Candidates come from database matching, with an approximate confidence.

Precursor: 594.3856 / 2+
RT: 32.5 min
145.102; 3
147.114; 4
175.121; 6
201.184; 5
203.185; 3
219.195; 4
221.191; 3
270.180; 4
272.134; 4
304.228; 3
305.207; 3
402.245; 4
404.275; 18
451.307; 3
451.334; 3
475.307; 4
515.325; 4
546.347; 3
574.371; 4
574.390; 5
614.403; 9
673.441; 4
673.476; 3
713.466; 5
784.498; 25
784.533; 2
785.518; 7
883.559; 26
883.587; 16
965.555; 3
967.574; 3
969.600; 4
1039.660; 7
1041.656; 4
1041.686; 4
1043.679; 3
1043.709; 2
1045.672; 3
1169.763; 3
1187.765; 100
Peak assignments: y1 = 175.121; y3 = 402.245; y4 = 515.325; y5 = 614.403; y6 = 713.466; y7 = 784.498; b1 = 404.275; b3 = 574.390; y2-NH3 = 272.134; AVV internal = 270.180
Possible sequences:
#1 [iTRAQ8plex]-VAVVLLNR (high, 99%)
Elemental formula: C47[13C]7H98N15[15N]O13
Calculated mass: 1186.7704 Da
Error: -11.6 ppm
Matched intensity: 26%
Bond coverage: 6 of 7
Residues whose order the peaks leave open: L6-N7

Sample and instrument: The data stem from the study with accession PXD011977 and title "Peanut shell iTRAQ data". Taxonomy: Arachis hypogaea. Sample details: run type: fraction series; material: shell; extract: high-pH reversed-phase peptide fraction; itraq channels: mixed treatment conditions. Protease: trypsin. Spectrometer: TripleTOF 5600.